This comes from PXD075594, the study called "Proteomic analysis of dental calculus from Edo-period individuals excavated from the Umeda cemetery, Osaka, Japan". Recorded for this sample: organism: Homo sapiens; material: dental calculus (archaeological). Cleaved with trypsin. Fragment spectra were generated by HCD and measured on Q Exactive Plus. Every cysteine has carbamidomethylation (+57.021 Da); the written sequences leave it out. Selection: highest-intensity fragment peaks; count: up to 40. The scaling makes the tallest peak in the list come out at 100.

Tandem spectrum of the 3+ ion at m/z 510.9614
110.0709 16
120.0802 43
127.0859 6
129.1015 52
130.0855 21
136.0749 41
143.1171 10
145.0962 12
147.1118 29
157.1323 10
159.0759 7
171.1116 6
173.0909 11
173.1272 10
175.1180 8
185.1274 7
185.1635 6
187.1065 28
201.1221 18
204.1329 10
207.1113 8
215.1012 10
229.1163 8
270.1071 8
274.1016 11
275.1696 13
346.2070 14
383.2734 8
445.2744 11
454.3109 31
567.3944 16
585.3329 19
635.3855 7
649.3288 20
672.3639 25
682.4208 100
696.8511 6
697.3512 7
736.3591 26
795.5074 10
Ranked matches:
1) RLIALDLSGM[Oxidation]VAGAK (0.99)
Formula: C66H119N19O20S
Mass error: +1.6 ppm
Cleavages seen: 10 of 14
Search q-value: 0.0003
Identified fragments: 127.0859 -> b2-NH3²⁺ | 129.1015 -> y1-H2O | 130.0855 -> y1-NH3 | 143.1171 -> internal VA-CO | 147.1118 -> y1 | 157.1323 -> internal IA-CO | 171.1116 -> internal VA | 185.1274 -> internal IA | 201.1221 -> y2-NH3 | 229.1163 -> internal LD | 275.1696 -> y3 | 346.2070 -> y4 | 383.2734 -> b3 | 445.2744 -> y5 | 454.3109 -> b4 | 567.3944 -> b5 | 585.3329 -> y7-CH4SO | 649.3288 -> y7 | 672.3639 -> y8-CH4SO | 682.4208 -> b6 | 736.3591 -> y8 | 795.5074 -> b7